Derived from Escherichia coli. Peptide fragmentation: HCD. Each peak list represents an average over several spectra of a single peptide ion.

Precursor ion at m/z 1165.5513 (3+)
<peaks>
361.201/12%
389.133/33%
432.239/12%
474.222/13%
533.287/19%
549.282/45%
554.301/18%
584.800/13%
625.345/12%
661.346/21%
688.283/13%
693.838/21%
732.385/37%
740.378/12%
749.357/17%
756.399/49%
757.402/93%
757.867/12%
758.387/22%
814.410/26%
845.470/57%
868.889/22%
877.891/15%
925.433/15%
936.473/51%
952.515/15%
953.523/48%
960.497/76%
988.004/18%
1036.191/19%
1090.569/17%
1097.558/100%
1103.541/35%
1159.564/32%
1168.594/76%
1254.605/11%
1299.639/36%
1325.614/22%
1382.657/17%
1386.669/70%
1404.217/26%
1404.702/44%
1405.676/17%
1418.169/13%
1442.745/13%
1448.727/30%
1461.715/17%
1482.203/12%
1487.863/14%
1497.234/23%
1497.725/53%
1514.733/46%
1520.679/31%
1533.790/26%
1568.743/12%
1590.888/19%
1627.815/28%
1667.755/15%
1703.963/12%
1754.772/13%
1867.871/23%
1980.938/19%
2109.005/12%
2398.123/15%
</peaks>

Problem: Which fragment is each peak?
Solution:
361.201	y2 +WR
432.239	y3 +A
533.287	y4 +T
661.346	y5 +Q
732.385	y6 +A
845.470	y7 +L
960.497	y8 +D
1097.558	y9 +H
549.282	y9^2+
1168.594	y10 +A
584.800	y10^2+
1299.639	y11 +M
1386.669	y12 +S
693.838	y12^2+
1514.733	y13 +Q
757.867	y13^2+
1627.815	y14 +L
814.410	y14^2+
988.004	y17^2+ +FSI
1461.715	y25^2+
1497.234	y26^2+ +A
1103.541	y29^3+ +SDI
389.133	b4
688.283	b7 +IAD
1520.679	b14
1667.755	b15 +F
1754.772	b16 +S
877.891	b16^2+
1867.871	b17 +I
1980.938	b18 +L
2109.005	b19 +Q
2398.123	b22 +SMA
1325.614	b24^2+ +HD
749.357	y13-17^2+
868.889	b16-18^2+
925.433	b17-18^2+
1159.564	p-18^3+
1497.725	y26^2+ M+1

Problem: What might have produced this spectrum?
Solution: ADSDIADGQTQRFDFSILQSMAHDLAQTAWR 99%